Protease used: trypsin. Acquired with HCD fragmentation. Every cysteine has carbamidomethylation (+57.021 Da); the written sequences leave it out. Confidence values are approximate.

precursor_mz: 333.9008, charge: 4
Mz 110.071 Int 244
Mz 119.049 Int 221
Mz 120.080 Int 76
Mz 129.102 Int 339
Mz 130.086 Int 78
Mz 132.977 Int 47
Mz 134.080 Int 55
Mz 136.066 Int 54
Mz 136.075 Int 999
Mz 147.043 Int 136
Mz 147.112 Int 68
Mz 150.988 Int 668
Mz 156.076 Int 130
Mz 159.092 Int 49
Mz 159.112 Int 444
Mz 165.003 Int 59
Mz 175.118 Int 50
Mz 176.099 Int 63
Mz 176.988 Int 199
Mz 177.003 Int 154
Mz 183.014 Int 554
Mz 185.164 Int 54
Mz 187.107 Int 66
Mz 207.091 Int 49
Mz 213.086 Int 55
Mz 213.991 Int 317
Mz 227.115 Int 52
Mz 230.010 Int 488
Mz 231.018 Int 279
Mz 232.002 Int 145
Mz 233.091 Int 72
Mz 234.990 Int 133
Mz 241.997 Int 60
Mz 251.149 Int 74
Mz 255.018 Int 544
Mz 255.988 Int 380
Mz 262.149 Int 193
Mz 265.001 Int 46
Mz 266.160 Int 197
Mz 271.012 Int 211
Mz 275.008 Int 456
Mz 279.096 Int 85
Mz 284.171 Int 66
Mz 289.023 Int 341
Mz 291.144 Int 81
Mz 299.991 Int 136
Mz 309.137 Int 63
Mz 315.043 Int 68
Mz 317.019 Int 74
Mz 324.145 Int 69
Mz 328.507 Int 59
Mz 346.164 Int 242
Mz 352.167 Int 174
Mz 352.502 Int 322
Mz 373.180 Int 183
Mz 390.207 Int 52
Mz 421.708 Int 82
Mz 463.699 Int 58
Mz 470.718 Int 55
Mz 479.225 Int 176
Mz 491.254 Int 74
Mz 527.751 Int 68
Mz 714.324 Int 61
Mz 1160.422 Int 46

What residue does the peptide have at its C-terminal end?
K, that is, lysine.

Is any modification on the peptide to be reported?
No, there is none to report.

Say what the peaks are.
[(110.071, "immonium H"), (129.102, "y1-H2O"), (130.086, "y1-NH3"), (136.075, "immonium Y"), (147.112, "y1"), (159.092, "immonium W"), (227.115, "y3-NH3++"), (266.160, "y2-H2O"), (279.096, "b2"), (284.171, "y2"), (291.144, "y4-H2O++"), (352.167, "y8+++"), (421.708, "y6++"), (470.718, "y7-NH3++"), (479.225, "y7++"), (527.751, "y8++"), (714.324, "y5")]

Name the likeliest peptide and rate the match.
YDPDKDEWHK, probability 0.99

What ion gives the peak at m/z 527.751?
The ion observed at m/z 527.751 is y8++. It represents the last 8 residues (PDKDEWHK), charge 2+.